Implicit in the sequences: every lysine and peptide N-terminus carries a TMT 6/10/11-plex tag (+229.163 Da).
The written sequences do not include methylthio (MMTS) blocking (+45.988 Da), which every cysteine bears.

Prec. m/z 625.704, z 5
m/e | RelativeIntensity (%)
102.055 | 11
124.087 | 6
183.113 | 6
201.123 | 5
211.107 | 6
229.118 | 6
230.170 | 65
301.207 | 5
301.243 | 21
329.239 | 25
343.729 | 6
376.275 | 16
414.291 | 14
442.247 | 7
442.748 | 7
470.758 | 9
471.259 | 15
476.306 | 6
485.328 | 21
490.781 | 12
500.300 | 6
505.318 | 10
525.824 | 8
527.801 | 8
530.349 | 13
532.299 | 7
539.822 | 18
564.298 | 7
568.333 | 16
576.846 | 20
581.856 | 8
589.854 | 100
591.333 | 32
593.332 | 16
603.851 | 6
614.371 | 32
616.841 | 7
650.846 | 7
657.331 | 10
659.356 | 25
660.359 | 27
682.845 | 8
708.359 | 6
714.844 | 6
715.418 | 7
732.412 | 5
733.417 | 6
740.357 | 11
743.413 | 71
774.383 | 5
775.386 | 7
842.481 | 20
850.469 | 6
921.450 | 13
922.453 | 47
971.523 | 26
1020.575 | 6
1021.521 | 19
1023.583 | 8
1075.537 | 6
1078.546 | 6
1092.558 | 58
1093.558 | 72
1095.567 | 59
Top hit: ALAEEVEVQDGPNDDGEM[Oxidation]FM[Oxidation]RPGK (99%)
PTMs: oxidation on M18 and oxidation on M20
Elemental formula: C126[13C]8H212N32[15N]2O47S2
Cleavages seen: 14 of 23
Order taken from the database: V8-D14, G16-E17, F19-M20, P22-G23
Annotation: {"102.06": "imm. E", "230.17": "intact tag", "301.21": "b1", "343.73": "y4^2+", "376.28": "y1", "414.29": "b2", "485.33": "b3", "490.78": "y6^2+", "530.35": "y3", "532.30": "y7-CH4SO^2+", "564.30": "y7^2+", "614.37": "b4", "657.33": "y9^2+", "682.85": "y10-CH4SO^2+", "714.84": "y10^2+", "715.42": "a5", "743.41": "b5", "842.48": "b6", "971.52": "b7"}

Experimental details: Sample from Mus musculus. Recorded for this sample: strain: C57BL/6J; material: quadriceps muscle; extract: TiO2 phosphopeptide enrichment (acetyl-lysine flow-through); sex: female; mixed groups: young, aged, aged + Corylin, pooled reference. Digested with trypsin. The spectra were recorded on Orbitrap Fusion Lumos.